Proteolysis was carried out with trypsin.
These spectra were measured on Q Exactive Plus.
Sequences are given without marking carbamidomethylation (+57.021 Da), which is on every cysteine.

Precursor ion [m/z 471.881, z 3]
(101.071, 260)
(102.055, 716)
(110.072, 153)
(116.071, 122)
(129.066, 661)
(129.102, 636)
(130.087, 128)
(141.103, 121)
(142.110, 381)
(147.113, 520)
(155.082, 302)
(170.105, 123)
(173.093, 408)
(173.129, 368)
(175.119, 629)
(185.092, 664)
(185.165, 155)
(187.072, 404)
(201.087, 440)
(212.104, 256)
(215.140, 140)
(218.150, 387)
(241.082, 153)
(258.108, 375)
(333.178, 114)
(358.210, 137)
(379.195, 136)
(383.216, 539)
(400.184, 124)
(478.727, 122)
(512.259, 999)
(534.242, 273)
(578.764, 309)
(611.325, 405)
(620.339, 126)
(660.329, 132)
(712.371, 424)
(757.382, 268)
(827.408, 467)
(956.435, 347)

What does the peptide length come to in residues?
13 residues in total.

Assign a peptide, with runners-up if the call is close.
AGEAEEDTVEAHR [very high, 99%]

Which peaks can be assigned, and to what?
  101.071 a2
  102.055 imm E
  110.072 imm H
  129.066 b2
  173.093 internal-EA-CO
  175.119 y1
  187.072 internal-GE
  201.087 internal-EA
  258.108 b3
  383.216 y3
  478.727 y8++
  512.259 y4
  534.242 y9-H2O++
  578.764 y10++
  611.325 y5
  712.371 y6
  827.408 y7
  956.435 y8